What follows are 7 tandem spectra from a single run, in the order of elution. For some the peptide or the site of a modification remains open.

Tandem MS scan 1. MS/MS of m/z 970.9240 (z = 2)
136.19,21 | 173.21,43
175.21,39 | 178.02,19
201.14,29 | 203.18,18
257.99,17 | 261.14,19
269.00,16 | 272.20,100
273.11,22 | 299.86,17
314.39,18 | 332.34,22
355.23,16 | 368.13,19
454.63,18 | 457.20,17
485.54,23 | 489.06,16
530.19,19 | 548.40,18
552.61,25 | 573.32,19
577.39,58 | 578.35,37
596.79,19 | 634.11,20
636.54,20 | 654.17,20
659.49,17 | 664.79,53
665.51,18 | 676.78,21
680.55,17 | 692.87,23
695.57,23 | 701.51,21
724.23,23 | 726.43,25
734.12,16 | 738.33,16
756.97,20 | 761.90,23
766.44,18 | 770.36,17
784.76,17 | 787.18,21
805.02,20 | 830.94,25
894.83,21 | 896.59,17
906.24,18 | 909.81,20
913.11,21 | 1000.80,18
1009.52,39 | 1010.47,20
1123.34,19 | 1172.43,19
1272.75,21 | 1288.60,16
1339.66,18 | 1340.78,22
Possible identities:
1. SLS(ph)SQSFDNETSPAHPR picked at isotope +1	0.35
2. SLSSQSFDNETS(ph)PAHPR picked at isotope +1	0.10
3. S(ph)LSSQSFDNETSPAHPR picked at isotope +1	0.05
4. SLSSQS(ph)FDNETSPAHPR picked at isotope +1	0.05
Marked peaks (best match):
ion	m/z
a2	173.21
y1	175.21
b2	201.14
y2	272.20
b3	368.13
y5	577.39
y14^2	787.18
y12-H2O	1339.66

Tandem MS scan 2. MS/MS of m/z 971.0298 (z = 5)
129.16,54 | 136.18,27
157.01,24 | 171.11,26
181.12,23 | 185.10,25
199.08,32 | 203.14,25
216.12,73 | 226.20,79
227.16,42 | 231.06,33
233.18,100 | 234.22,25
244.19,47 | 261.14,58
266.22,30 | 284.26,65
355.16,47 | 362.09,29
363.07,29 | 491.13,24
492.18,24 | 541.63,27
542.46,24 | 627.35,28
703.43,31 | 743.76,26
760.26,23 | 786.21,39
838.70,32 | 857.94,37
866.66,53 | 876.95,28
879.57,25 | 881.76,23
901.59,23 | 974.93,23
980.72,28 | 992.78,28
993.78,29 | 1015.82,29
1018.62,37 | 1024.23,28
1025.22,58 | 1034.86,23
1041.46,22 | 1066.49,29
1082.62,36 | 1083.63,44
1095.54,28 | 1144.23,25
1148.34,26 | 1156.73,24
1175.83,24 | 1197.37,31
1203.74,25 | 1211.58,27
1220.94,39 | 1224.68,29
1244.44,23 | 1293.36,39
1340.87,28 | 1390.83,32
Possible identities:
1. NEPYTETEEAEENEKTEPKPEFT(ph)PETEHNEEPQM(ox)ELLAHK picked at isotope +1	0.20
2. NEPYT(ph)ETEEAEENEKTEPKPEFTPETEHNEEPQM(ox)ELLAHK picked at isotope +1	0.20
3. NEPYTET(ph)EEAEENEKTEPKPEFTPETEHNEEPQM(ox)ELLAHK picked at isotope +1	0.20
4. NEPYTETEEAEENEKT(ph)EPKPEFTPETEHNEEPQM(ox)ELLAHK picked at isotope +1	0.10
Marked peaks (best match):
ion	m/z
y1-H2O	129.16
Y immonium	136.18
a2	216.12
b2-H2O	226.20
b2	244.19
y2-H2O	266.22
y2	284.26
y3	355.16
y9	1082.62
y10	1211.58
y11	1340.87

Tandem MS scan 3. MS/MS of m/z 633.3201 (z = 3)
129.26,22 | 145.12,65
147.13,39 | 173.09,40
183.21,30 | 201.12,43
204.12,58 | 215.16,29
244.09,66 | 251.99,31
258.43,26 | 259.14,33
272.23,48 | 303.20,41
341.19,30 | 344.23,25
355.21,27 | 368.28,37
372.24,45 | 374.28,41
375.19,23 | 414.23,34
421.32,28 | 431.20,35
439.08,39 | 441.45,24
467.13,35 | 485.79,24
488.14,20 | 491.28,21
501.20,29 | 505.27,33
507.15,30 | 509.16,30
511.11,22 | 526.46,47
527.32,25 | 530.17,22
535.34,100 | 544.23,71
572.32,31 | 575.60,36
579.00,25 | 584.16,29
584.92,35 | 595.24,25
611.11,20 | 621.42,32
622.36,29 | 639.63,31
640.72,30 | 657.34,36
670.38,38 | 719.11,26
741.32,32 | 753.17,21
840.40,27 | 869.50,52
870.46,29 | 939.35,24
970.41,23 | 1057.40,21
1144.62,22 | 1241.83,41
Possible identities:
1. KNVS(ph)FSSLNSLMFSKK picked at isotope +1	0.60
2. KNVSFSS(ph)LNSLMFSKK picked at isotope +1	0.10
3. KNVSFSSLNSLMFS(ph)KK picked at isotope +1	0.10
4. KNVSFS(ph)SLNSLMFSKK picked at isotope +1	0.05
Marked peaks (best match):
ion	m/z
y1	147.13
a2	215.16
y3-H2O	344.23
b6^2	372.24
y4-H2O or b4-H2O	491.28
b4 or y4	509.16
y11^2	621.42
y7	840.40
b9	1057.40
b10	1144.62
y11	1241.83

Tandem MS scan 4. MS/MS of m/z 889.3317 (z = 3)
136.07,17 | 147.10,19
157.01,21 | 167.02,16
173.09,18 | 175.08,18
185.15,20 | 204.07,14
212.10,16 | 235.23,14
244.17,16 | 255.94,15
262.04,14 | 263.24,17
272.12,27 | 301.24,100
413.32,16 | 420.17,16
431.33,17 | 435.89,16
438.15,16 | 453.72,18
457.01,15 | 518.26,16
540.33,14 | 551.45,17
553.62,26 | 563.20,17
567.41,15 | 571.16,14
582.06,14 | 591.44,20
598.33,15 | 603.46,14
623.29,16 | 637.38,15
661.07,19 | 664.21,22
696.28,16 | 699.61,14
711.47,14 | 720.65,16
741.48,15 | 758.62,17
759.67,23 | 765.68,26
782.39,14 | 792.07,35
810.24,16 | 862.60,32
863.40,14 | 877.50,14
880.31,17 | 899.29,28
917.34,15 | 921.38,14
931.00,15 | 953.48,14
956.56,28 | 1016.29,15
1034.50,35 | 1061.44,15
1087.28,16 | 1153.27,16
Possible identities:
1. DSSNS(ph)EDS(ph)EDEEM(ox)DGPTLLHPGK picked at isotope +1	0.25
2. DS(ph)SNSEDS(ph)EDEEM(ox)DGPTLLHPGK picked at isotope +1	0.20
3. DSS(ph)NSEDS(ph)EDEEM(ox)DGPTLLHPGK picked at isotope +1	0.15
4. DS(ph)SNS(ph)EDSEDEEM(ox)DGPTLLHPGK picked at isotope +1	0.15
Marked peaks (best match):
ion	m/z
y1	147.10
a2	175.08
b2-H2O	185.15
y2	204.07
b3-H2O	272.12
y3	301.24
y4	438.15
y5	551.45
b5	571.16
y11^2	591.44
y13^2	720.65
y7	765.68
y8	862.60
y10	1034.50

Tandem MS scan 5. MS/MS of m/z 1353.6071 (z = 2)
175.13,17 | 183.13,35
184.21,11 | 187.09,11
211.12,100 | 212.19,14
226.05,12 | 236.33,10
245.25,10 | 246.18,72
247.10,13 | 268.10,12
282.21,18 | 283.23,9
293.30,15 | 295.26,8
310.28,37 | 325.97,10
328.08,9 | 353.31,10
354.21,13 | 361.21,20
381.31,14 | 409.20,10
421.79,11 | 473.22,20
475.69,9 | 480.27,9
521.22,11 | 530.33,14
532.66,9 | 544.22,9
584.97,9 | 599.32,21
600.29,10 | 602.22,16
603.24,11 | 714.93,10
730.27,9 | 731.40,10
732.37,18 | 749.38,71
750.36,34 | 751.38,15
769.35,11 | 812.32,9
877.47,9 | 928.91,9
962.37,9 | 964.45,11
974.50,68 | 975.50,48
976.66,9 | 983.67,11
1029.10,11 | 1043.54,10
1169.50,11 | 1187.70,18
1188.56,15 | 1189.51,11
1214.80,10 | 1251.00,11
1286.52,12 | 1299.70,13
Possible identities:
1. VAPLVYEEENFEGSS(ph)PQPQYDAR picked at isotope +1	0.85
2. VAPLVYEEENFEGS(ph)SPQPQYDAR picked at isotope +1	0.10
Marked peaks (best match):
ion	m/z
y1	175.13
y2	246.18
b3	268.10
a4	353.31
y3	361.21
b4	381.31
b5	480.27
y6-H2O	731.40
y6-NH3 or y13-H3PO4^2	732.37
y6	749.38
y6 isotope	750.36
y7	877.47
y8	974.50
y8 isotope	975.50
y9-H3PO4	1043.54

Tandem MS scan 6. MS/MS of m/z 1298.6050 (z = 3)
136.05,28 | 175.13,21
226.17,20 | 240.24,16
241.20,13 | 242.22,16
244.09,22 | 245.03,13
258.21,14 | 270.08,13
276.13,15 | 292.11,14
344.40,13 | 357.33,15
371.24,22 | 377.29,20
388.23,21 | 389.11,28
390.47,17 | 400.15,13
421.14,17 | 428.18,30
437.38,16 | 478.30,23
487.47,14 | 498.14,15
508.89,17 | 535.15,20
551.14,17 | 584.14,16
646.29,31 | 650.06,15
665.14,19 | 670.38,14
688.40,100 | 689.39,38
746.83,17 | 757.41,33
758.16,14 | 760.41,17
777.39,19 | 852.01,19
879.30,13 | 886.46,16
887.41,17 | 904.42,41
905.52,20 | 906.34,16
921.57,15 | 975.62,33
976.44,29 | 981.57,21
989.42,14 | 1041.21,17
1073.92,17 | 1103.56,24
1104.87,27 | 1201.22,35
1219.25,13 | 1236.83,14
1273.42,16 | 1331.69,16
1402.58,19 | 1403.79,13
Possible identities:
1. ENYQELGSLQSSSQTQLENANAANNGAAFS(ph)PLTTTR picked at isotope +1	0.85
Marked peaks:
ion	m/z
Y immonium	136.05
y1	175.13
b2-H2O	226.17
b2	244.09
y2	276.13
y3	377.29
b3-H2O	389.11
y7^2	428.18
y4	478.30
b4	535.15
b5-H2O	646.29
y6-H2O	670.38
y6	688.40
y6 isotope	689.39
y7-H3PO4	757.41
b6	777.39
y8-H3PO4 or b8-NH3	904.42
y9-H3PO4	975.62
y11-H3PO4	1103.56
y13-H3PO4	1331.69

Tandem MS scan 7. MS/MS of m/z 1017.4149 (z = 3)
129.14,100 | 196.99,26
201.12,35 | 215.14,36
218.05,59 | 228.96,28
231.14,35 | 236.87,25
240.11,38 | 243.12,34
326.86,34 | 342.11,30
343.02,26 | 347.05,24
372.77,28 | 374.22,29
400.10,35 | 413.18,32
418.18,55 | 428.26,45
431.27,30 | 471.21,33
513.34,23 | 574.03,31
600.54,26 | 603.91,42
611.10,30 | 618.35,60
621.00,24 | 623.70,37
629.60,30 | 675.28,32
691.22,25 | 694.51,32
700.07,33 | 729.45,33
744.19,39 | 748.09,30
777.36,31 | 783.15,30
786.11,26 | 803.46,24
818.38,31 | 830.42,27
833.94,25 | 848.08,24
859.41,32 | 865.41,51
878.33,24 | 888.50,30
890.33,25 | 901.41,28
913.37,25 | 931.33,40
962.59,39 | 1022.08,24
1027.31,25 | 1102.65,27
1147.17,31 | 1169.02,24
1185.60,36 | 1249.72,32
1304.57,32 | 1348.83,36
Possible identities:
1. KPSSAFES(ph)DC(cam)S(ph)DTEVETELEMVAEKA picked at isotope +1	0.40
2. KPSSAFESDC(cam)S(ph)DT(ph)EVETELEMVAEKA picked at isotope +1	0.15
3. KPSSAFES(ph)DC(cam)SDT(ph)EVETELEMVAEKA picked at isotope +1	0.10
4. KPSSAFESDC(cam)S(ph)DTEVET(ph)ELEMVAEKA picked at isotope +1	0.10
Marked peaks (best match):
ion	m/z
y2	218.05
y3	347.05
b7^2	374.22
b4	400.10
y4	418.18
b5	471.21
b6	618.35
b11-H3PO4^2	629.60
y7	777.36
y8	890.33
y16^2 or b9-H3PO4	931.33
y11	1249.72
y12	1348.83

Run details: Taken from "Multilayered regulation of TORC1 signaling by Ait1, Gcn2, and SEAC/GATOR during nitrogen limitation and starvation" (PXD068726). This one is from Saccharomyces cerevisiae. Proteins reduced/alkylated (TCEP, iodoacetamide), digested with LysC then trypsin, C18 desalted, phosphopeptides enriched with Ti(IV)-IMAC (flow-through kept for total protein); label-free LC-MS/MS on Orbitrap Fusion Lumos. The proteins underwent trypsin digestion. MS used: Orbitrap Fusion Lumos. The fragment scans are low resolution (about ±0.5 m/z).